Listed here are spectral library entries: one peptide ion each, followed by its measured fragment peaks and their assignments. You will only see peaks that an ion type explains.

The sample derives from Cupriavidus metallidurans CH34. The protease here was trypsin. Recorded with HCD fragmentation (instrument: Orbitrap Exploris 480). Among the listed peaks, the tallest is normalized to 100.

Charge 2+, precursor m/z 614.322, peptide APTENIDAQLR
141.102   60 = a2
158.092   15 = y1-NH3
169.097   64 = b2
175.119   100 = y1
252.132   15 = b3-H2O
270.144   16 = b3
487.297   61 = y4
578.800   27 = y10 2+
602.327   82 = y5
715.404   46 = y6
829.448   92 = y7
958.491   80 = y8
1059.546   94 = y9
Conf.: near certain

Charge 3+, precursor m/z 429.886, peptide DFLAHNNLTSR
157.134   15 = int. LA-CO
158.092   7 = y1-NH3
175.118   28 = y1
185.128   7 = int. LA
209.103   22 = int. AH
235.107   100 = a2
252.108   7 = int. HN
262.151   9 = y2
263.102   9 = b2
322.187   8 = int. LAH
363.199   26 = y3
412.703   9 = y7-NH3 2+
421.217   43 = y7 2+
456.736   17 = y8 2+
476.282   8 = y4
513.273   8 = y9 2+
590.325   14 = y5
704.368   49 = y6
841.421   9 = y7
Conf.: near certain